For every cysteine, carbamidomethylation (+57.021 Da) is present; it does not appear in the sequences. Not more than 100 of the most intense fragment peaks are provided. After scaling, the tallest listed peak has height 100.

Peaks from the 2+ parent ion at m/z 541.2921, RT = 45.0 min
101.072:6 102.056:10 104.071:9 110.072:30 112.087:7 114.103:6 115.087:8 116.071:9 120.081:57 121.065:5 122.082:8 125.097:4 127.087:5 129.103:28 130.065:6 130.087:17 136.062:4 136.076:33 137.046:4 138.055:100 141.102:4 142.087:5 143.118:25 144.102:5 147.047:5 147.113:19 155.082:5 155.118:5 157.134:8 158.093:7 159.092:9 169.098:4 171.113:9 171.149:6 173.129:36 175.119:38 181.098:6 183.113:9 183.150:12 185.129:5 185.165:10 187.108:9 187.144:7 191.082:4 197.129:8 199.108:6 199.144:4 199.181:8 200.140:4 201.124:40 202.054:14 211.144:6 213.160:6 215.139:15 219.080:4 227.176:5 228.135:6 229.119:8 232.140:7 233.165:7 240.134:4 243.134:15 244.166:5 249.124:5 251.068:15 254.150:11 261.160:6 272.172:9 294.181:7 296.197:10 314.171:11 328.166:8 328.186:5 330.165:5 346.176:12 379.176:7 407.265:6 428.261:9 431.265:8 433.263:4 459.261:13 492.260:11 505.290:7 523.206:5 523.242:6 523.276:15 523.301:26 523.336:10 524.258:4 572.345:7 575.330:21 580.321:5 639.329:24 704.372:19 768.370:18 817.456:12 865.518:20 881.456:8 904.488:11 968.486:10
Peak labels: 175.119 y1, 232.140 y2, 379.176 y3, 492.260 y4, 639.329 y5, 768.370 y6, 881.456 y7, 968.486 y8, 201.124 b2, 158.093 y1-NH3, 428.261 y4-CH4SO, 575.330 y5-CH4SO, 704.372 y6-CH4SO, 817.456 y7-CH4SO, 904.488 y8-CH4SO, 183.113 b2-H2O, 296.197 b3-H2O, 173.129 a2, 330.165 int(SLE), 102.056 immonium E, 112.087 immonium R-NH3, 120.081 immonium F
Plausible peptides:
  LSLEFLM[Oxidation]GR (very strong)
Modified residues: oxidation on M7
Chemical formula: C48H80N12O14S
Theoretical neutral mass: 1080.5638 Da
Error: +5.4 ppm
Share of listed intensity explained: 32%
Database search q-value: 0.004
From protein: Glycogen phosphorylase (GPH1, P06738)
Organism: Saccharomyces cerevisiae
Termini: one end was not made by the enzyme
Order taken from the database: none

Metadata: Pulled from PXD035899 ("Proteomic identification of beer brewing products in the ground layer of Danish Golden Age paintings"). Palaeoproteomic analysis of the ground layer of canvas paintings from the Danish Golden Age, to identify the protein-based materials used. Samples from ten paintings were digested and measured by LC-MS/MS alongside laboratory blanks, and the data were also processed with a metabolomics workflow. Conditions of this sample: material: painting ground layer (canvas). Protein cleavage by trypsin. Data were collected with HCD fragmentation on Q Exactive HF.